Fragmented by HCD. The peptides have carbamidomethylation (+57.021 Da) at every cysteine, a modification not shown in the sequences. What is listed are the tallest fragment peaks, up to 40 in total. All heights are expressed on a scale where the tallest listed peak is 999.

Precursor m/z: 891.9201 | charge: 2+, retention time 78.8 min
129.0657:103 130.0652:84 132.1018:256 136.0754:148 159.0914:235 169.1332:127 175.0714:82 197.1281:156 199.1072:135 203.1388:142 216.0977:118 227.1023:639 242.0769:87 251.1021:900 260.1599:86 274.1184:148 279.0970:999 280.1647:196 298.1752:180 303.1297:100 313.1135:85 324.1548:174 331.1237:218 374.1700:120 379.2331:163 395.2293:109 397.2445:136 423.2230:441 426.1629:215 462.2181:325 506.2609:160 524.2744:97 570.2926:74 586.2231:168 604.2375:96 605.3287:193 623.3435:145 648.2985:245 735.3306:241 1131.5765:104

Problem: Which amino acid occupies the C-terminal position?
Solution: Leucine or isoleucine, L/I.

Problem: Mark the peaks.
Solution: internal-GA at 129.0657; y1 at 132.1018; imm(Y) at 136.0754; imm(W) at 159.0914; internal-PV-CO at 169.1332; internal-PV at 197.1281; internal-PE-CO at 199.1072; y2 at 203.1388; internal-SGA at 216.0977; internal-PE at 227.1023; a2 at 251.1021; y3 at 260.1599; internal-SW at 274.1184; b2 at 279.0970; internal-PVT-H2O at 280.1647; internal-PVT at 298.1752; internal-PEP at 324.1548; internal-N(deam)SGA at 331.1237; internal-FPE at 374.1700; internal-PVTV at 397.2445; internal-PEPV at 423.2230; b3 at 426.1629; y5 at 462.2181; internal-PEPVT at 524.2744; internal-PEPVTV at 623.3435; y6 at 648.2985; y7 at 735.3306; y11 at 1131.5765

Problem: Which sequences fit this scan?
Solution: DYFPEPVTVSWN(deam)SGAL, 90%

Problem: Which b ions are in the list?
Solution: b2 and b3.

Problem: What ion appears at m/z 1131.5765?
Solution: m/z 1131.5765 is labelled y11, which refers to the last 11 residues (PVTVSWNSGAL), charge 1+.